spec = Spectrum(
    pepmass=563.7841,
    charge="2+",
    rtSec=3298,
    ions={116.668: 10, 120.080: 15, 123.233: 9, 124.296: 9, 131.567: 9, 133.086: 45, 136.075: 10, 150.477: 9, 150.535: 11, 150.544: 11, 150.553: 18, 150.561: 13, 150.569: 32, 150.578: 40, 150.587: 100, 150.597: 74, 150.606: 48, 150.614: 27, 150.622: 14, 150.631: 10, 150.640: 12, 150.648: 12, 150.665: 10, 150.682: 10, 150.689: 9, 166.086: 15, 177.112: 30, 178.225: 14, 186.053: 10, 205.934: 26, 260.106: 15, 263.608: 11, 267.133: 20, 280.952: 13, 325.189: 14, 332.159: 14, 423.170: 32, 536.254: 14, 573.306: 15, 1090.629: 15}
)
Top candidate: VC[Carbamidomethyl]YLPLNTF
Estimated confidence: confident
Chemical formula: C53H79N11O14S; Theoretical neutral mass: 1125.5529 Da; Precursor mass error: +0.7 ppm; Matched intensity: 17%; Bonds covered: 5 of 8; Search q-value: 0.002; Precursor neutral mass: 1125.554 Da; Peptide ends: one end was not made by the enzyme
Peak labels: 120.080 = imm. F, 136.075 = imm. Y, 166.086 = y_1, 260.106 = b_2, 267.133 = y_2, 423.170 = b_3, 536.254 = b_4, 573.306 = y_5-H2O

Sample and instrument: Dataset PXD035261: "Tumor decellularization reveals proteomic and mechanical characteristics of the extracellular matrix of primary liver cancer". Sample species: Homo sapiens. Digestion enzyme: trypsin. Spectra from Orbitrap Fusion Lumos, fragmentation method HCD.